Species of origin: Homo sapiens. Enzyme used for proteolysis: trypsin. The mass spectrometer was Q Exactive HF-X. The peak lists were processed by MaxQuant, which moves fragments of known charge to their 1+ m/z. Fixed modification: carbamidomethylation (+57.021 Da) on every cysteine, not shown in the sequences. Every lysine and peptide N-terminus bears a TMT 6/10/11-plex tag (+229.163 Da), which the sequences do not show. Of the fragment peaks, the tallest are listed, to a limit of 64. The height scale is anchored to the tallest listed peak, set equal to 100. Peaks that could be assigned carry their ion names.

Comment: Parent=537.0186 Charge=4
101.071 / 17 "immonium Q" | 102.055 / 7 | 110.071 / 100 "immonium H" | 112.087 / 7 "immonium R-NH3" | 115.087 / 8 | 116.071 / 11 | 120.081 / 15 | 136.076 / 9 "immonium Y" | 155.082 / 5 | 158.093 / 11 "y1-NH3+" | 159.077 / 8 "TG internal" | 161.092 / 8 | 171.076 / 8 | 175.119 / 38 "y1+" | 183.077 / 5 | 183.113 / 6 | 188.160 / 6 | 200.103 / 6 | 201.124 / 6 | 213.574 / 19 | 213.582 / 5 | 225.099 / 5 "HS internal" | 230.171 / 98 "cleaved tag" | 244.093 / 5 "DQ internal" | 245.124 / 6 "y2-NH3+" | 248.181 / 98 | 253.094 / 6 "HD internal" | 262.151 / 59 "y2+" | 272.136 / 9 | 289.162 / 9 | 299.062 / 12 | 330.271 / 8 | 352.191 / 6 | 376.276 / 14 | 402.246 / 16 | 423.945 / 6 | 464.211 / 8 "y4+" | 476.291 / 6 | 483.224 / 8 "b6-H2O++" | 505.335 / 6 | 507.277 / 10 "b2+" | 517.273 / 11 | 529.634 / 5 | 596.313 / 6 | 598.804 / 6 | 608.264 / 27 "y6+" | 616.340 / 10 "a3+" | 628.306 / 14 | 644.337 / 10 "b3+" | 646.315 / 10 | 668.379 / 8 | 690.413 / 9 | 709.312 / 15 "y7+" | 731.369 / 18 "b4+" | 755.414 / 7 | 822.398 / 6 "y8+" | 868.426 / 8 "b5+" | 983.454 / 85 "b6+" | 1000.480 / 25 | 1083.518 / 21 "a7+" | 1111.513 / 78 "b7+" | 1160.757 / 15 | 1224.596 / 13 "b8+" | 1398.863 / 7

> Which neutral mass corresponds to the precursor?
The neutral mass is 2144.045 Da, from (m/z − 1.00728) × 4.

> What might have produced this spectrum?
YNHSHDQLVLTGSSDSR
Confidence: 99%

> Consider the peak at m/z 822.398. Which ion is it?
The ion observed at m/z 822.398 is y8+. It represents the last 8 residues (LTGSSDSR), charge 1+.

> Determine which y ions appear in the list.
y1, y2, y4, y6, y7 and y8.

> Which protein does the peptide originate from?
EARP and GARP complex-interacting protein 1 (EIPR1, Q53HC9), residues 280 to 296.

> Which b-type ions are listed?
b2, b3, b4, b5, b6, b7 and b8.